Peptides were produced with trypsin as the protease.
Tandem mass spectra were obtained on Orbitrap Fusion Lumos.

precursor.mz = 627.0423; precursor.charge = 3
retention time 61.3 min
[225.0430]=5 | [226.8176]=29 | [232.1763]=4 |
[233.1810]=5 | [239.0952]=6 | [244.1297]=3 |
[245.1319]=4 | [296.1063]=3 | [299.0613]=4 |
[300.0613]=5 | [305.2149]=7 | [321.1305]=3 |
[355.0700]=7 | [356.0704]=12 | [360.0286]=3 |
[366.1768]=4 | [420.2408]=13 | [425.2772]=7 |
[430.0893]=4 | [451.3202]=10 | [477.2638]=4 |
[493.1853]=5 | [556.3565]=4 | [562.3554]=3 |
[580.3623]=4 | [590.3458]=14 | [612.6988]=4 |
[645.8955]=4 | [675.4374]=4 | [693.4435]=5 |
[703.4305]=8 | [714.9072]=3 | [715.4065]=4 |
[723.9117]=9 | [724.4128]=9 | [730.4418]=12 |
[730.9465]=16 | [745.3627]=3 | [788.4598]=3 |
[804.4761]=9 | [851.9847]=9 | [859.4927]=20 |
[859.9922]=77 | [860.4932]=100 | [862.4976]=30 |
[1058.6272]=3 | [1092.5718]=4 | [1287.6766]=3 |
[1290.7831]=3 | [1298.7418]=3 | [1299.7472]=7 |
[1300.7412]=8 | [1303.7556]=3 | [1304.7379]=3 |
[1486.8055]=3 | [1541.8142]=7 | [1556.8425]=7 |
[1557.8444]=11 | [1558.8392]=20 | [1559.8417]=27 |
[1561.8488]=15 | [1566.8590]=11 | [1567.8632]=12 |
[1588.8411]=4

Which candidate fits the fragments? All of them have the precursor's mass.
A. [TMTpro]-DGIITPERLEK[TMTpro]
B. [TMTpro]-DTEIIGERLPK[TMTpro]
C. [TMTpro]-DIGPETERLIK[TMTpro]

Option A. Matching b and y ions: 12 for A, 4 for B and 5 for C.

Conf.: 99%
Annotation: 730.9465 y10++ isotope | 590.3458 b3+ | 420.2408 b1+ | 730.4418 y10++ | 451.3202 y1+ | 804.4761 b5+ | 1300.7412 b9+ isotope | 703.4305 b4+ | 425.2772 y4++ | 1299.7472 b9+ | 305.2149 cleaved tag | 693.4435 y3+ | 580.3623 y2+ | 715.4065 b10++ isotope | 675.4374 y3-H2O+ | 477.2638 b2+ | 1058.6272 y6-NH3+ | 714.9072 b10++ | 562.3554 a3+